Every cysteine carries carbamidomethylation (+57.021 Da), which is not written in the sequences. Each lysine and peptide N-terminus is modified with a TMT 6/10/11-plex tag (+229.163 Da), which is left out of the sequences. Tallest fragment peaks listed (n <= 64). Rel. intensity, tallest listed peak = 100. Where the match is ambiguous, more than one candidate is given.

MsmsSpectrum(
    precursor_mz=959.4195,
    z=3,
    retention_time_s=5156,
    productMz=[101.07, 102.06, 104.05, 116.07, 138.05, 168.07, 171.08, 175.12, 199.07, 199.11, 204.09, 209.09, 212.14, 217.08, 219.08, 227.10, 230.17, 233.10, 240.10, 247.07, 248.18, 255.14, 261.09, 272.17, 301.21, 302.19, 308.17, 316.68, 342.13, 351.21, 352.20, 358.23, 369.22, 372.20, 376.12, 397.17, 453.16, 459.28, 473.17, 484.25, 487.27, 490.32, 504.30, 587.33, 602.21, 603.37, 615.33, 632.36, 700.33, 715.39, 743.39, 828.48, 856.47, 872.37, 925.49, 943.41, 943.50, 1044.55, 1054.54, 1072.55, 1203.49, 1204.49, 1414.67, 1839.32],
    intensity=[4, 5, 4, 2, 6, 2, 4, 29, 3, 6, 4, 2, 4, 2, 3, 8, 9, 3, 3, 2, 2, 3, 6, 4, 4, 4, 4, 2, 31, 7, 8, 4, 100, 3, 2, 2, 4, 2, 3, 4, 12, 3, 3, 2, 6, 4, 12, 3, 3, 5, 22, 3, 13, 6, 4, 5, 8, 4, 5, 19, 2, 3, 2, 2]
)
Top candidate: AGEQQLSEPEDMEMEAGDTDDPPR - 0.99
Modified residues: only the fixed ones
Mass error: +1.4 ppm
Protein: Ubiquitin carboxyl-terminal hydrolase 7 (Usp7, Q6A4J8)
Neutral mass: 2875.237 Da
Annotation: 101.07 (imm Q), 102.06 (imm E), 104.05 (imm M), 175.12 (y1+), 199.07 (internal SE-H2O), 199.11 (internal EP-CO), 209.09 (internal EP-H2O), 217.08 (internal SE), 219.08 (internal DM-CO), 227.10 (internal EP), 230.17 (whole tag), 233.10 (internal ME-CO), 247.07 (internal DM), 255.14 (y2-NH3+), 261.09 (internal ME), 272.17 (y2+), 301.21 (b1+), 342.13 (internal PED), 351.21 (y3-H2O+), 352.20 (y3-NH3+), 358.23 (b2+), 369.22 (y3+), 376.12 (internal EDM), 459.28 (a3+), 473.17 (internal PEDM), 484.25 (y4+), 487.27 (b3+), 587.33 (a4+), 602.21 (internal PEDME), 615.33 (b4+), 700.33 (y6+), 715.39 (a5+), 743.39 (b5+), 828.48 (a6+), 856.47 (b6+), 872.37 (y8+), 925.49 (b7-H2O+), 943.41 (y9+), 943.50 (b7+), 1044.55 (a8+), 1054.54 (b8-H2O+), 1072.55 (b8+), 1203.49 (y11+), 1204.49 (y11+ isotope)

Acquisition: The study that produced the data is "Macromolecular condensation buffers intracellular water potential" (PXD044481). Biological source: Mus musculus. The sample: material: primary lung fibroblasts; tmt channels: control, hypoosmotic, hyperosmotic, low temperature, high temperature (duplicates) mixed in one run. Cleaved with trypsin. The peptide ions were fragmented by HCD; the mass spectrometer was Q Exactive.